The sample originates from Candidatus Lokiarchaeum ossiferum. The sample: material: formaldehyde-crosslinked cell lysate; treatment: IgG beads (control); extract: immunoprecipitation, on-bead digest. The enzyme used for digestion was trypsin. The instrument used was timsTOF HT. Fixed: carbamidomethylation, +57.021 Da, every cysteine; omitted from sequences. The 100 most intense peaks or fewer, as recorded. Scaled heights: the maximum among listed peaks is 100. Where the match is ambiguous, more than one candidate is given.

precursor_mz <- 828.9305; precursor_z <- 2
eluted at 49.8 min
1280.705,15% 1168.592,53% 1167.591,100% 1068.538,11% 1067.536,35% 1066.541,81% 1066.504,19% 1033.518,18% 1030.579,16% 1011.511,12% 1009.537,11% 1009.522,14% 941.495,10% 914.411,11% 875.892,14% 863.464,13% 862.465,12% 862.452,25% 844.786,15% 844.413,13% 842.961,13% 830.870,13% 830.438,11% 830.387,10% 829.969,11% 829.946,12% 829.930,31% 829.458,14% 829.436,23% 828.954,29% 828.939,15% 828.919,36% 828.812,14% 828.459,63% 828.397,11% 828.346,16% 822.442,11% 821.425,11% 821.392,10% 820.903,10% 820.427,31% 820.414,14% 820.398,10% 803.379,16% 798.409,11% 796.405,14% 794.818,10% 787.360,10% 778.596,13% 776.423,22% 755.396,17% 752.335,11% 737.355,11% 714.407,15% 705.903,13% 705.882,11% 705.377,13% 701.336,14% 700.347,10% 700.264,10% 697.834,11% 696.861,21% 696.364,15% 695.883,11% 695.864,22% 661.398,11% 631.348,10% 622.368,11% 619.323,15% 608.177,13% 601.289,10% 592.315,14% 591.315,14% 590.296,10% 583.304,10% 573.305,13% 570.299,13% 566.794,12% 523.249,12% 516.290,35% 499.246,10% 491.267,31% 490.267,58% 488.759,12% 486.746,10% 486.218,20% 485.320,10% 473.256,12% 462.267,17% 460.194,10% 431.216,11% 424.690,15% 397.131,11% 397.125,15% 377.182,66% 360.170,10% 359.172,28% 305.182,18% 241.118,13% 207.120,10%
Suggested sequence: FTQITGFSDEIIGTK - 99%
PTMs: none
Molecular formula: C75H117N17O25
Mass error: +3.5 ppm
Precursor neutral mass: 1655.846 Da
Residues the ladder does not order: T2-Q3, S8-I12, G13-K15
Peak assignments:
305.182 y3+
862.452 y8+
1009.522 y9+
1066.541 y10+
1167.591 y11+
755.396 y14++
377.182 b3+
490.267 b4+
591.315 b5+
695.864 y13-H2O++
359.172 b3-H2O+
573.305 b5-H2O+
820.414 precursor-NH3++
491.267 b4+ isotope
696.364 y13-H2O++ isotope
696.861 y13-H2O++ 2nd isotope
1067.536 y10+ isotope
1068.538 y10+ 2nd isotope
1168.592 y11+ isotope